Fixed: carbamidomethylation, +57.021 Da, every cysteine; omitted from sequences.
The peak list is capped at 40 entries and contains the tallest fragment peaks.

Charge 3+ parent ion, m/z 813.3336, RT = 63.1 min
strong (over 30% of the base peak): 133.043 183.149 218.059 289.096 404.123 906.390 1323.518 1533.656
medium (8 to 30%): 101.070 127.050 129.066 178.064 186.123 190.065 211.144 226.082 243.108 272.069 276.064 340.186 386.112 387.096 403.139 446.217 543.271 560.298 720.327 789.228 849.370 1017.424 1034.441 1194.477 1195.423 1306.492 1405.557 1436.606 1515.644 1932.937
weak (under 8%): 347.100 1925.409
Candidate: CGADCQNVPIECQGECPCRK [99%]
Mods: only the fixed ones
Elemental formula: C93H152N32O35S5
Calculated mass: 2436.9701 Da
Share of listed intensity explained: 85%
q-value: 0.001
Neutral mass: 2436.979 Da
Order taken from the database: C1-G2, C5-V8, P17-K20
Assignments: 101.07 [imm. Q], 129.07 [GA internal], 133.04 [a1], 183.15 [PI-CO internal], 190.07 [a2], 211.14 [PI internal], 218.06 [b2], 243.11 [QN internal], 276.06 [DC internal], 289.10 [b3], 340.19 [PIE internal], 347.10 [ADC internal], 386.11 [b4-H2O], 403.14 [CQN internal], 404.12 [b4], 446.22 [y3-NH3], 543.27 [y4-NH3], 560.30 [y4], 720.33 [y5], 789.23 [b7-NH3], 849.37 [y6], 906.39 [y7], 1017.42 [y8-NH3], 1034.44 [y8], 1194.48 [y9], 1306.49 [y10-NH3], 1323.52 [y10], 1436.61 [y11], 1515.64 [y12-H2O], 1533.66 [y12]

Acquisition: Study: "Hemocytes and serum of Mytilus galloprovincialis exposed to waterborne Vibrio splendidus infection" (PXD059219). Sample species: Mytilus galloprovincialis. The enzyme used for digestion was trypsin. Analysis was carried out on LTQ Orbitrap Elite.